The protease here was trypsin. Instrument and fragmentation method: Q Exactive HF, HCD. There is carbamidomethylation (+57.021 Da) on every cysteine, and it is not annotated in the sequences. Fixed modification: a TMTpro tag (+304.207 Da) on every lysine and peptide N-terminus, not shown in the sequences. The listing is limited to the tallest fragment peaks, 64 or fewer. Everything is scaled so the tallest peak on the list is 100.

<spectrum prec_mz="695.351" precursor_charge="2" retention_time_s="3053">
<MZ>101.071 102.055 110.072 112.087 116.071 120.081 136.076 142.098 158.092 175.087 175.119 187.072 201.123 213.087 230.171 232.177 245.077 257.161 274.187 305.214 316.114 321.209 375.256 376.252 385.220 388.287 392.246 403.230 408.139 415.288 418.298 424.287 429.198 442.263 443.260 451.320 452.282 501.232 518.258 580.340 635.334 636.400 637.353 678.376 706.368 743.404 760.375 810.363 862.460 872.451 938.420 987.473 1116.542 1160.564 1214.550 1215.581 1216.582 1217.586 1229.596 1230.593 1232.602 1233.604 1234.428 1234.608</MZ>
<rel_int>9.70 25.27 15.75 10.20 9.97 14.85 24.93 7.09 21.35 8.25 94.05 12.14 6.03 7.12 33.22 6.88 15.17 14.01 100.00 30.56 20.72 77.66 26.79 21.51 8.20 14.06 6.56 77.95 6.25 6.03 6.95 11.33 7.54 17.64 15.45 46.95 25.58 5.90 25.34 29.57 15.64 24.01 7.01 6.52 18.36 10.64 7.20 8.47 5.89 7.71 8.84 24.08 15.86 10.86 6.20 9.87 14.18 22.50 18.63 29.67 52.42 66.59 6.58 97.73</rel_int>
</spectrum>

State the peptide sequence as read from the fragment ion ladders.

Precursor: m/z 695.351; charge: 2+; neutral mass: 1388.687 Da.

y ladder (C-terminus first), start = water + proton (19.018):
y1 175.119: +156.101 = R
y2 274.187: +99.068 = V
y3 403.230: +129.043 = E
y4 518.258: +115.028 = D
y6 810.363: +292.105 = a mass that would fit E + Y
y7 938.420: +128.057 = Q
Step from the last y ion to MH+: 451.27 = F with the terminal +304.21

b series, N-terminal end first, starting from the mass of a proton (1.007):
b1 452.282: +451.275 = F with the terminal +304.21
b2 580.340: +128.058 = Q
b3 743.404: +163.064 = Y
b4 872.451: +129.047 = E
b5 987.473: +115.022 = D
b7 1215.581: +228.108 = a mass that would fit D + L/I, or E + V, or M + P
Step from the last b ion to MH+ less water: 156.10 = R

The peptide in the match is FQYEDEVR, at 1388.690 Da by calculation.

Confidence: almost certain
Annotated peaks: 101.071 -> imm. Q | 102.055 -> imm. E | 112.087 -> imm. R-NH3 | 120.081 -> imm. F | 136.076 -> imm. Y | 158.092 -> y1-NH3 | 175.119 -> y1 | 257.161 -> y2-NH3 | 274.187 -> y2 | 305.214 -> whole tag | 385.220 -> y3-H2O | 403.230 -> y3 | 408.139 -> int(YED) | 424.287 -> a1 | 452.282 -> b1 | 501.232 -> y4-NH3 | 518.258 -> y4 | 580.340 -> b2 | 743.404 -> b3 | 810.363 -> y6 | 872.451 -> b4 | 938.420 -> y7 | 987.473 -> b5 | 1215.581 -> b7 | 1216.582 -> b7 isotope